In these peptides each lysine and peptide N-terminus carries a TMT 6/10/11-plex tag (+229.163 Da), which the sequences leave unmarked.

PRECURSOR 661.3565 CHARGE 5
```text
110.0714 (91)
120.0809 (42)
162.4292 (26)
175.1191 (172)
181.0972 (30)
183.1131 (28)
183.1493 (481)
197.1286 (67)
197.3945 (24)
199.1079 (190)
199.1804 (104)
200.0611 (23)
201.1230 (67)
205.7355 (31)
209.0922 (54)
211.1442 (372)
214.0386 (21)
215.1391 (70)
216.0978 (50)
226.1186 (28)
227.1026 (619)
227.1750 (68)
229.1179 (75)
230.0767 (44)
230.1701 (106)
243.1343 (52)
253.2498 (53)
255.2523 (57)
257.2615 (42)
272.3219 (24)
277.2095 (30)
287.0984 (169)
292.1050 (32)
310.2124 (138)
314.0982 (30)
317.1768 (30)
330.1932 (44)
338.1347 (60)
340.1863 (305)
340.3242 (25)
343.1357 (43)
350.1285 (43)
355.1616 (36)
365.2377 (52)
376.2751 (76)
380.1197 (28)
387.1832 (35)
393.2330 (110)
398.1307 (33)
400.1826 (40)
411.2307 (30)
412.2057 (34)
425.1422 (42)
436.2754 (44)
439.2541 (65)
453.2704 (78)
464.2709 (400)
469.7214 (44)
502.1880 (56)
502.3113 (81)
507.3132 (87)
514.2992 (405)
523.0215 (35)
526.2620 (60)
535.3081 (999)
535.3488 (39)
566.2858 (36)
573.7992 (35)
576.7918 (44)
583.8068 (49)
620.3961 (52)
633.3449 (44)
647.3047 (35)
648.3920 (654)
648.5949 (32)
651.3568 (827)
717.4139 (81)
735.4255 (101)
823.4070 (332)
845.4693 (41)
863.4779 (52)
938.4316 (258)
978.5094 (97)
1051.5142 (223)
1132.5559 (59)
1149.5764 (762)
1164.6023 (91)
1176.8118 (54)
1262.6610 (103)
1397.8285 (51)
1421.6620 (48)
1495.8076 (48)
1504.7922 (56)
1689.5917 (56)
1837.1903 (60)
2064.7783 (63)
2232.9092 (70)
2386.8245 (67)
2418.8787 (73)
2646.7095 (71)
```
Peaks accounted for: 110.0714 H immonium | 175.1191 y1 | 183.1131 internal IS-H2O | 183.1493 internal PI-CO | 197.1286 internal VP | 199.1079 internal EP-CO | 199.1804 internal IL-CO | 201.1230 internal IS | 209.0922 internal EP-H2O | 211.1442 internal PI | 215.1391 internal EI-CO | 216.0978 internal SQ | 227.1026 internal EP | 227.1750 internal IL | 229.1179 internal VE | 230.0767 internal DN | 230.1701 tag ion | 243.1343 internal EI | 287.0984 internal DNG | 310.2124 internal LVP | 317.1768 y5-H2O²⁺ | 340.1863 internal PEI | 365.2377 a1 | 393.2330 b1 | 400.1826 internal DNGL | 412.2057 y7²⁺ | 425.1422 internal DGDH | 436.2754 a2 | 439.2541 internal PIVE | 453.2704 internal PEIL | 464.2709 b2 | 469.7214 y8²⁺ | 507.3132 a3 | 514.2992 y4 | 526.2620 y9²⁺ | 535.3081 b3 | 573.7992 y10-H2O²⁺ | 620.3961 a4 | 633.3449 y5-H2O | 648.3920 b4 | 651.3568 y5 | 717.4139 b5-H2O | 735.4255 b5 | 823.4070 y7 | 845.4693 b6-H2O | 863.4779 b6 | 938.4316 y8 | 978.5094 b7 | 1051.5142 y9 | 1132.5559 b9-NH3 | 1149.5764 b9 | 1164.6023 y10 | 1262.6610 b10
What it could be:
1) YAAISQDNGLVPIVEPEILLDGDHPIER - high, 99%
Modified residues: only the fixed ones
Elemental formula: C145[13C]4H237N36[15N]O47
Calculated mass: 3301.7397 Da
Precursor mass error: +1.9 ppm
Intensity explained: 82%
Backbone bonds with an ion: 16 of 27
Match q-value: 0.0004
Protein: Fructose-bisphosphate aldolase (KIW84_065976, A0A9D4WGV9)
Taxon: Pisum sativum
Residues whose order the peaks leave open: N8-G9, V11-I18, G22-D23, P25-E27

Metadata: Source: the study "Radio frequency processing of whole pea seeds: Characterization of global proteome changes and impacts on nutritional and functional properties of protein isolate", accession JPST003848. Sample from Lathyrus oleraceus subsp. oleraceus. Recorded for this sample: material: seed protein isolate. The digestion used trypsin. MS used: Q Exactive.